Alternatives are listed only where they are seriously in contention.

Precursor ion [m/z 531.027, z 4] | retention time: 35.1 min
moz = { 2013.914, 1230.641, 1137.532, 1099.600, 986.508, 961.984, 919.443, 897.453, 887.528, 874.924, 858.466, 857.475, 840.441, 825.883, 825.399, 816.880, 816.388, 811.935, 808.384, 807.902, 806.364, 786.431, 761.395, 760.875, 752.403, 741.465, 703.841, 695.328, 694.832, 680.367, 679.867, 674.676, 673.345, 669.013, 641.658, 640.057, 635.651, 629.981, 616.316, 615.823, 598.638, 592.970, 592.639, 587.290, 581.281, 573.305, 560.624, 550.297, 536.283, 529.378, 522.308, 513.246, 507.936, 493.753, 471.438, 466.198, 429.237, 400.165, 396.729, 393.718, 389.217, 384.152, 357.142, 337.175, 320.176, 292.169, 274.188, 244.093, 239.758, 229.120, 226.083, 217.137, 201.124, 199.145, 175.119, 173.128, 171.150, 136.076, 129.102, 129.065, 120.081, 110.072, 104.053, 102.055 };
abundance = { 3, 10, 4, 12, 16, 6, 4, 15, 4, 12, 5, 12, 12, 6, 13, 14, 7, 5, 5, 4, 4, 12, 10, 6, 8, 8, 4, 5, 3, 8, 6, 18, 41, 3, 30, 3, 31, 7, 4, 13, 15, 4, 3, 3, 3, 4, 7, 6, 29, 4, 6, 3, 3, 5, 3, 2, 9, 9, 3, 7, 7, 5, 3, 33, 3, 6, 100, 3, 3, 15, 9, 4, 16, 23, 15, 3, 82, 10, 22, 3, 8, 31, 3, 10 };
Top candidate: VVENGTYKMLEALHFDVR (confident)
Formula: C95H149N25O28S | Cleavages seen: 17 of 17 | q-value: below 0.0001 | From protein: Methenyltetrahydromethanopterin cyclohydrolase (mch, Q6LY02) | Position in protein: 186-203 | Order not shown by the fragments: none
Labelled peaks:
- 175.119: y1 +R
- 274.188: y2 +V
- 389.217: y3 +D
- 536.283: y4 +F
- 673.345: y5 +H
- 337.175: y5++
- 786.431: y6 +L
- 393.718: y6++
- 857.475: y7 +A
- 429.237: y7++
- 986.508: y8 +E
- 493.753: y8++
- 1099.600: y9 +L
- 550.297: y9++
- 1230.641: y10 +M
- 615.823: y10++
- 679.867: y11++ +K
- 761.395: y12++ +Y
- 507.936: y12+++
- 811.935: y13++ +T
- 840.441: y14++ +G
- 560.624: y14+++
- 897.453: y15++ +N
- 598.638: y15+++
- 961.984: y16++ +E
- 641.658: y16+++
- 674.676: y17+++ +V
- 199.145: b2 +VV
- 752.403: y12-H2O++
- 171.150: a2
- 201.124: int. VE-CO
- 226.083: int. EN-H2O
- 229.120: int. VE
- 244.093: int. EN
- 292.169: int. YK
- 400.165: int. HFD
- 513.246: int. LHFD
- 102.055: imm E
- 104.053: imm M
- 110.072: imm H
- 120.081: imm F
- 136.076: imm Y
- 680.367: y11++ iso1

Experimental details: The study's record names Nitratidesulfovibrio vulgaris str. Hildenborough and Methanococcus maripaludis S2. Experimental condition: treatment: monoculture; material: whole cells; medium: CCMA medium, anaerobic, 37 °C; time: stationary phase. Digestion protease: trypsin. The fragmentation method was HCD, and the measurements were made on Orbitrap Exploris 480.